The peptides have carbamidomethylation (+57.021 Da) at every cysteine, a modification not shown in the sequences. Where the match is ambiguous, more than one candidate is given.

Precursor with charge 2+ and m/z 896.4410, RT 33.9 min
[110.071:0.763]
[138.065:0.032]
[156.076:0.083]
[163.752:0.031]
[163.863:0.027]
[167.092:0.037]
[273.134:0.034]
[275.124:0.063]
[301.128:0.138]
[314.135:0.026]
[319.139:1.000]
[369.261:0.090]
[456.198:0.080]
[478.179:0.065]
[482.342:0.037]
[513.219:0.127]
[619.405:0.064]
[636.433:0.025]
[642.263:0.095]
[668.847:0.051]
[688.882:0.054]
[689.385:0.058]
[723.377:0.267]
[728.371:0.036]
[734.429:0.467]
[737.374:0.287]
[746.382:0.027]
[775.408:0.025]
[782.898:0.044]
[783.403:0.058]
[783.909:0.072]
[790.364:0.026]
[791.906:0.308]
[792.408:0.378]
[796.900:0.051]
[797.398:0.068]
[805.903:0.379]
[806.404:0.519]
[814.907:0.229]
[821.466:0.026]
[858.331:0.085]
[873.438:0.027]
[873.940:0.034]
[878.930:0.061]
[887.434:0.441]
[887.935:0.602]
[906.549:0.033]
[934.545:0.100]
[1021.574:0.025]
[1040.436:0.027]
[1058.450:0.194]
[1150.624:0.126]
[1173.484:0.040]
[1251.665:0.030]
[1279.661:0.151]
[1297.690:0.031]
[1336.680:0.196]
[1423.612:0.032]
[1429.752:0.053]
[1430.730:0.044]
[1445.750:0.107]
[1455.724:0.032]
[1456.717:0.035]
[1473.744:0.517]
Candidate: IVRLHDSISEEGHHY (99%)
PTMs: none | Formula: C78H118N24O25 | Precursor error: -1.4 ppm | Cleavages seen: 13 of 14 | Species: Homo sapiens | Specificity: one end was not made by the enzyme
Identified fragments: immonium H at 110.071 | int(HH) at 275.124 | y2-18 at 301.128 | y2 at 319.139 | b3 at 369.261 | y3 at 456.198 | b4 at 482.342 | y4 at 513.219 | b5 at 619.405 | y5 at 642.263 | b12(2+) at 668.847 | b13-18(2+) at 728.371 | b6 at 734.429 | b13(2+) at 737.374 | y13(2+) at 790.364 | b14-18(2+) at 796.900 | b14-17(2+) at 797.398 | b14(2+) at 805.903 | b14(2+) isotope at 806.404 | b7 at 821.466 | y7 at 858.331 | precursor-18(2+) at 887.434 | precursor-17(2+) at 887.935 | a8 at 906.549 | b8 at 934.545 | b9 at 1021.574 | y9-18 at 1040.436 | y9 at 1058.450 | b10 at 1150.624 | y10 at 1173.484 | a11 at 1251.665 | b11 at 1279.661 | b12 at 1336.680 | y12 at 1423.612 | a13 at 1445.750 | b13-18 at 1455.724 | b13-17 at 1456.717 | b13 at 1473.744

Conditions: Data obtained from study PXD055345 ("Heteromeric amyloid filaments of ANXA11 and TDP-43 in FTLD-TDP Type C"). Sample: Homo sapiens. Protease for the digest: chymotrypsin. Run on Q Exactive Plus, fragmented with HCD.